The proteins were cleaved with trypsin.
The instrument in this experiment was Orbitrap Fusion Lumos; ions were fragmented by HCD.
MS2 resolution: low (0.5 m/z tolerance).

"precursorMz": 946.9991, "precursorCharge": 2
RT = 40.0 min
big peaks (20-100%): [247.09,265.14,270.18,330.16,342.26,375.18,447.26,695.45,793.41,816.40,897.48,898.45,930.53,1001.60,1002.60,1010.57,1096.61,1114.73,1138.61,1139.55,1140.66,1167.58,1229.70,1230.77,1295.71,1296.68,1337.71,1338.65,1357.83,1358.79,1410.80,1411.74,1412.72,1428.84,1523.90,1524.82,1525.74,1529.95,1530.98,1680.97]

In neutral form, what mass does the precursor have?
1891.984 Da, where the mass equals 2 times (m/z − 1.00728).

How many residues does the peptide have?
It contains 18 residues.

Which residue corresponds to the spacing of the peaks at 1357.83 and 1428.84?
The gap comes to 71.01. The residue that fits is alanine (A), residue mass 71.04.

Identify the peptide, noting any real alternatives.
YTVTAQDIANGASLILDK
Conf.: 0.99
Not ruled out: none found

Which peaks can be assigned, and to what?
[(247.09, "b2-18"), (265.14, "b2"), (375.18, "y3"), (447.26, "b4-18"), (816.40, "y8"), (930.53, "y9"), (1001.60, "y10"), (1002.60, "y10 M+1"), (1114.73, "y11"), (1229.70, "y12"), (1230.77, "y12 M+1"), (1357.83, "y13"), (1358.79, "y13 M+1"), (1428.84, "y14"), (1529.95, "y15"), (1530.98, "y15 M+1")]

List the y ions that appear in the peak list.
y3, y8, y9, y10, y11, y12, y13, y14 and y15.